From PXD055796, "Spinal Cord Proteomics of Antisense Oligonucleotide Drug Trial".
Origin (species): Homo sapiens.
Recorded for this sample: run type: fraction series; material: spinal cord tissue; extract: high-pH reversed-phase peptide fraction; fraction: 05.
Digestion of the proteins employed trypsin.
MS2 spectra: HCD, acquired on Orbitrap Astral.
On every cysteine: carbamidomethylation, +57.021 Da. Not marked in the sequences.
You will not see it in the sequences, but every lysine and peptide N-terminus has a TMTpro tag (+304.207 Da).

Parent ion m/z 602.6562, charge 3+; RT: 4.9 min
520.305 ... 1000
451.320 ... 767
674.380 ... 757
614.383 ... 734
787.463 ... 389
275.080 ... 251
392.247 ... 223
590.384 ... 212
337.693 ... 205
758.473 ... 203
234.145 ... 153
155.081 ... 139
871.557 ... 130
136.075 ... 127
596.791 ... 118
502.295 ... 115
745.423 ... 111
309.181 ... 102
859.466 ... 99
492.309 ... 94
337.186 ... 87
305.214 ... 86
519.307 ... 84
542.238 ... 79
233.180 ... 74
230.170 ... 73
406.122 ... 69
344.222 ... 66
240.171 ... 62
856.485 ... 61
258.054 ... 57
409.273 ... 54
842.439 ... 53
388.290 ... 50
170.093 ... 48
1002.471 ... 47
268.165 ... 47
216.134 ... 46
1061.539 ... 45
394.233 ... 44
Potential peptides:
1. SQPGLCNMYK	99%
Modified residues: only the fixed ones; Calculated monoisotopic mass: 1804.9461 Da; Error: +0.4 ppm; Matched intensity: 73%; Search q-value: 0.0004; Protein: Isoform 3 of Myelin basic protein (MBP, P02686-3); Residues: 76-85; Neutral mass: 1804.947 Da; Residues the ladder does not order: P3-G4
Annotated peaks:
520.305 ... 1000 [b2]
451.320 ... 767 [y1]
674.380 ... 757 [b4]
614.383 ... 734 [y2]
787.463 ... 389 [b5]
275.080 ... 251 [int. CN]
392.247 ... 223 [b1]
590.384 ... 212 [?]
337.693 ... 205 [?]
758.473 ... 203 [?]
234.145 ... 153 [?]
155.081 ... 139 [int. PG]
871.557 ... 130 [?]
136.075 ... 127 [imm Y]
596.791 ... 118 [?]
502.295 ... 115 [b2-H2O]
745.423 ... 111 [y3]
309.181 ... 102 [?]
859.466 ... 99 [y4]
492.309 ... 94 [a2]
337.186 ... 87 [?]
305.214 ... 86 [intact tag]
519.307 ... 84 [?]
542.238 ... 79 [int. PGLCN]
233.180 ... 74 [?]
230.170 ... 73 [?]
406.122 ... 69 [int. CNM]
344.222 ... 66 [?]
240.171 ... 62 [?]
856.485 ... 61 [?]
258.054 ... 57 [?]
409.273 ... 54 [?]
842.439 ... 53 [y4-NH3]
388.290 ... 50 [?]
170.093 ... 48 [?]
1002.471 ... 47 [y5-NH3]
268.165 ... 47 [int. PGL]
216.134 ... 46 [?]
1061.539 ... 45 [b7]
394.233 ... 44 [?]